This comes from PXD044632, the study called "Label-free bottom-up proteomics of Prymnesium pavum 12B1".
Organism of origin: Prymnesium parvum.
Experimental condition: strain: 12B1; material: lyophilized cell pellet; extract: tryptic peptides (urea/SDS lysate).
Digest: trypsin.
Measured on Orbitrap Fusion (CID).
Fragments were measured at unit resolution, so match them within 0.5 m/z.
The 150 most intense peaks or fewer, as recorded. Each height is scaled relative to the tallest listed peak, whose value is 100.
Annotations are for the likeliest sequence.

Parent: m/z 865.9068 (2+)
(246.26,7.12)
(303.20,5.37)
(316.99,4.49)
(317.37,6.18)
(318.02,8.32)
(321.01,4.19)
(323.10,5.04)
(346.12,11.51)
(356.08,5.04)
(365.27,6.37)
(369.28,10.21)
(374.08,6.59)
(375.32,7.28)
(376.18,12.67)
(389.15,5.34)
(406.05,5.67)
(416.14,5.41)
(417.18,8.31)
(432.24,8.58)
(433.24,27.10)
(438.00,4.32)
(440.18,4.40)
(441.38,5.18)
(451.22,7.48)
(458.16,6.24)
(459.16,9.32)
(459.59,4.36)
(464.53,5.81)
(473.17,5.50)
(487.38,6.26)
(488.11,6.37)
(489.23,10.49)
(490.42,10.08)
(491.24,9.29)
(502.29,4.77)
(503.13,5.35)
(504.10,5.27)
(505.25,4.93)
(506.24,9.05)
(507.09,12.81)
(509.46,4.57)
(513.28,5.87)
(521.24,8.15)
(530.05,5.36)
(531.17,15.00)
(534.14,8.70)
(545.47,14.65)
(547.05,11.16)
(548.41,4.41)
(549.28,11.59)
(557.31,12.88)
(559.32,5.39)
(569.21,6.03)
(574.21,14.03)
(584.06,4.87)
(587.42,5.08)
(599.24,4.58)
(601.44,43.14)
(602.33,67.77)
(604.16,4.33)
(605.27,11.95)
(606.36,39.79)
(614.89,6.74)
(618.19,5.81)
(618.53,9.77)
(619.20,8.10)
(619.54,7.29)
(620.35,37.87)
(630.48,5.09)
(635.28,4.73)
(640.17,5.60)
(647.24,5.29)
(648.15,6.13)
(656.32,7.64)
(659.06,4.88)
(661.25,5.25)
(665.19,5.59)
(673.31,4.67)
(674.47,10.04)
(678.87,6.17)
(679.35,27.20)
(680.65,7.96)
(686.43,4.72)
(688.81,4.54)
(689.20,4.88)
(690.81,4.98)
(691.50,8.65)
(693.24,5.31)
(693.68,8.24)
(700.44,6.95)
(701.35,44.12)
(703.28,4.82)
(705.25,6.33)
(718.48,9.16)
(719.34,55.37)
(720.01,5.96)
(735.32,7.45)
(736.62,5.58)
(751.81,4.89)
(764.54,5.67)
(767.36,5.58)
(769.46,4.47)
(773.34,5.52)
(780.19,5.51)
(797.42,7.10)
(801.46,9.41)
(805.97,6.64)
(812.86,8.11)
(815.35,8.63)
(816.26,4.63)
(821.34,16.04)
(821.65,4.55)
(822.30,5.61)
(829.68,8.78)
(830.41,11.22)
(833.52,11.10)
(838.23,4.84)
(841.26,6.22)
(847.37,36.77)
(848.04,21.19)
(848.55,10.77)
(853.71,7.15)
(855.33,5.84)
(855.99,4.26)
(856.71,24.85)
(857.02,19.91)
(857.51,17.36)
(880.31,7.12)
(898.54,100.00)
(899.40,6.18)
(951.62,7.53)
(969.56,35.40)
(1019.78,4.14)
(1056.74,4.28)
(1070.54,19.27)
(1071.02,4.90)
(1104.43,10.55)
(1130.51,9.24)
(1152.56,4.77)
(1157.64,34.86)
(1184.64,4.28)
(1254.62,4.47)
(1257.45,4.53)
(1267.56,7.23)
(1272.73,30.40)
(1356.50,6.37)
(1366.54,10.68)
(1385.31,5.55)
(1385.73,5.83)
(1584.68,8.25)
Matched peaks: 365.27 (y3 +FAK) | 601.44 (y5 +HV) | 801.46 (y7 +AE) | 898.54 (y8 +P) | 969.56 (y9 +A) | 1070.54 (y10 +T) | 1157.64 (y11 +S) | 1272.73 (y12 +D) | 1385.73 (y13 +I) | 693.68 (y13(2+)) | 830.41 (y15(2+) +NC(cam)) | 346.12 (b3 +ANC(cam)) | 459.16 (b4 +I) | 574.21 (b5 +D) | 661.25 (b6 +S) | 833.52 (b8 +TA) | 1130.51 (b11 +PAE) | 1267.56 (b12 +H) | 1366.54 (b13 +V) | 1584.68 (b15 +FA) | 951.62 (y9-18) | 1254.62 (y12-18) | 557.31 (b5-17) | 815.35 (b8-18) | 318.02 (a3) | 857.02 (p-18(2+)) | 899.40 (y8 M+1)
Putative peptide: ANC(cam)IDSTAPAEHVFAK
ID confidence: secure, 99%
Formula: C74H115N21O25S
Precursor mass error: -6.0 ppm
Bonds covered: 12 of 15
Species: Prymnesium parvum
Observed mass: 1729.799 Da
Stretches of unproven order: N2-C3, A10-E11, F14-A15